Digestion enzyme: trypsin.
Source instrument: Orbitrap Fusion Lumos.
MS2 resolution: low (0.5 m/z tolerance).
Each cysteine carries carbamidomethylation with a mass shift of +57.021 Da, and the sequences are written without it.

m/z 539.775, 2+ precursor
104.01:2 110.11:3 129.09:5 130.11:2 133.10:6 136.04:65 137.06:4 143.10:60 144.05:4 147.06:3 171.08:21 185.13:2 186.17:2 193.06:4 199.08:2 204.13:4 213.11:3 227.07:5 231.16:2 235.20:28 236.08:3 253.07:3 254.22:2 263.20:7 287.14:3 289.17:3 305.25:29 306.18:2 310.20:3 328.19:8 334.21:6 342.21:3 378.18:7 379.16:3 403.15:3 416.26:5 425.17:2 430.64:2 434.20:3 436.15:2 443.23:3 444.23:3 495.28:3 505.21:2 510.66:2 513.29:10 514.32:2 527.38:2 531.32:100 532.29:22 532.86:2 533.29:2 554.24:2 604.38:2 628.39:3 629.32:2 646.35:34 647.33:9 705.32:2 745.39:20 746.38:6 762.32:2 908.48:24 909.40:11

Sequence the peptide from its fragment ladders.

Since the precursor at m/z 539.775 has charge 2+, its neutral mass is 1077.535 Da.

y series from the C-terminal end, starting value H2O + H+ (19.018):
y1 147.06: +128.04 = K/Q
y2 204.13: +57.07 = G
y3 305.25: +101.12 = T
y4 434.20: +128.95 = E
y5 531.32: +97.12 = P
y6 646.35: +115.03 = D
y7 745.39: +99.04 = V
y8 908.48: +163.09 = Y
Intact peptide (MH+) less the final y ion: 170.06 = a gap that may be A + V, or G + L/I (this step gives no order)

The b series goes from the N-terminus, and its starting value is a proton (1.007):
b2 171.08: +170.07 = a gap that may be A + V, or G + L/I (this step gives no order)
b3 334.21: +163.13 = Y

Putting the steps together: {170.07}YVDPETG(K/Q). This is not a full sequence.

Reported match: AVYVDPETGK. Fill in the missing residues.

170.07 Da is AV, whose residues add up to 170.106.
Whole peptide: calculated 1077.534 Da, measured 1077.535.

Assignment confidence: almost certain, 99%
Assignments:
129.09	y1-H2O+
136.04	imm Y
143.10	a2+
147.06	y1+
171.08	b2+
186.17	y2-H2O+
204.13	y2+
287.14	y3-H2O+
305.25	y3+
334.21	b3+
434.20	y4+
513.29	y5-H2O+
531.32	y5+
532.29	y5+ isotope
646.35	y6+
647.33	y6+ isotope
745.39	y7+
908.48	y8+
909.40	y8+ isotope